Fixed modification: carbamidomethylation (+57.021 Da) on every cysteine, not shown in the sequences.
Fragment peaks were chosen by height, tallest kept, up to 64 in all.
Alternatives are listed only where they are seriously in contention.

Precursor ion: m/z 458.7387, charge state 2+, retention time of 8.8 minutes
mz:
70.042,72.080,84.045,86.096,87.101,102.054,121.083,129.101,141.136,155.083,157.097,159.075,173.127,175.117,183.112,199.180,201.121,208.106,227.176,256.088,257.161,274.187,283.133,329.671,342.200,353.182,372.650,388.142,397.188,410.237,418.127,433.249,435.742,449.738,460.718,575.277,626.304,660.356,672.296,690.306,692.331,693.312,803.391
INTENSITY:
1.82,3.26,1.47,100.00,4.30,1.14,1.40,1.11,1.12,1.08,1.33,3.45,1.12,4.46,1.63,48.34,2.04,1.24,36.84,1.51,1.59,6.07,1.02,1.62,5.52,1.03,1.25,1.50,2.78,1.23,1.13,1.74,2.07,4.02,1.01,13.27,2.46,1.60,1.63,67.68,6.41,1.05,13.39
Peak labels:
y(1) +R: 175.117
y(2) +V: 274.187
y(5) +N[Deamidated]GE: 575.277
y(6) +D: 690.306
y(7) +L: 803.391
b(2) +IL: 227.176
b(3) +D: 342.200
y(2)-NH3: 257.161
y(6)-H2O: 672.296
a(2): 199.180
prec-H2O++: 449.738
imm V: 72.080
imm E-H2O: 84.045
imm L/I: 86.096
imm E: 102.054
imm L/I isotope: 87.101
Peptide: ILDN[Deamidated]GEVR
Estimated confidence: high, 95%
Precursor mass error: -3.6 ppm | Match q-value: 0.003 | Protein: Co-chaperonin GroES (groES, A0ABR6V8Q7) | Protein positions: 48-55 | Species: Pseudomonas taiwanensis | Neutral mass: 915.463 Da | Stretches of unproven order: N4-E6

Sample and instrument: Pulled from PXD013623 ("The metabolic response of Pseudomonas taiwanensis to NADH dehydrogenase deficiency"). In terms of species, the sample is from Pseudomonas taiwanensis. Cells sampled at OD600 0.5, 2.5 and after glucose depletion; proteins extracted from biomass and prepared for shotgun proteomics by a published protocol; LC-MS on an Agilent 6550 iFunnel Q-TOF. Experimental condition: strain: VLB120; material: cells. Proteins were digested with trypsin. The experiment used 6550 iFunnel Q-TOF LC/MS as its mass spectrometer.